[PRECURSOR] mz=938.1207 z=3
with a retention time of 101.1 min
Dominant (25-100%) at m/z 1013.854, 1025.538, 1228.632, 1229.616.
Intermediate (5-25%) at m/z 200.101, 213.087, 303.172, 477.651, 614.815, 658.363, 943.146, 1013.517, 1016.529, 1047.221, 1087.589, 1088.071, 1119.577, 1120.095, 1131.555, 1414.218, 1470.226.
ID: DETLETEKAQYYLPDGSTIEIGPSR [0.60]
Ions assigned:
* 200.10 = y4-NH3++
* 614.82 = y12++
* 658.36 = y6
* 1016.53 = y10
* 1131.56 = y11
* 1228.63 = y12

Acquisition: The sample under study is from Mus musculus. Protein cleavage by trypsin. The spectra come from Orbitrap Exploris 480, and fragmentation was by HCD.